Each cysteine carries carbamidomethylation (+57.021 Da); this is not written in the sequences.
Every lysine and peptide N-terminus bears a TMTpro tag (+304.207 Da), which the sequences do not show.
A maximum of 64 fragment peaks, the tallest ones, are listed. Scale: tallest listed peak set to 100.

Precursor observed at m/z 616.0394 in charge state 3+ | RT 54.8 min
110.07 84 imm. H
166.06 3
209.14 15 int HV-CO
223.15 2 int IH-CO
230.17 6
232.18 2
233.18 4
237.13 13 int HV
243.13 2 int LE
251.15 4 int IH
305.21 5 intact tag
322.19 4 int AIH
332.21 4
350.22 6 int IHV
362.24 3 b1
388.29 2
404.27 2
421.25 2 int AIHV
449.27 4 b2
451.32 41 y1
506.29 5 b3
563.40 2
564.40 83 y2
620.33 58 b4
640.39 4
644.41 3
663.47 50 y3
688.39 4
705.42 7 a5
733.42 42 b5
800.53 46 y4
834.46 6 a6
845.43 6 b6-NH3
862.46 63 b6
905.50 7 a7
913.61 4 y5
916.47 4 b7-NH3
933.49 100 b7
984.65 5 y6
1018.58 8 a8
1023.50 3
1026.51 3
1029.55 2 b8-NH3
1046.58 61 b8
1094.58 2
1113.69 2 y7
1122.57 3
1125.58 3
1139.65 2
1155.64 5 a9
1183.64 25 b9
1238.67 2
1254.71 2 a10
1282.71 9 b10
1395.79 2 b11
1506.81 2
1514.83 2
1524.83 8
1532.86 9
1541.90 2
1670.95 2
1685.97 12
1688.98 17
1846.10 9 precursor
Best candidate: GSGNLEAIHVIK (confident)
Elemental formula: C70[13C]14H142N18[15N]4O23
Monoisotopic mass: 1845.0969 Da
Precursor error: -0.3 ppm
Protein: T-complex protein 1 subunit beta (Cct2, Q5XIM9)
Taxon: Rattus norvegicus
Measured neutral mass: 1845.096 Da
Order taken from the database: none

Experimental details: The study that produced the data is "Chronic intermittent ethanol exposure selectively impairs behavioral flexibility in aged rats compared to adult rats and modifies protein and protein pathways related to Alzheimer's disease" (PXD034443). Derived from Rattus norvegicus. Recorded for this sample: material: hippocampus; time: aged (70 weeks old at start); tmt mix: ethanol gavage and water gavage rats; fraction: 17. Enzymatic digestion was performed using trypsin. The peptides were measured on Q Exactive HF.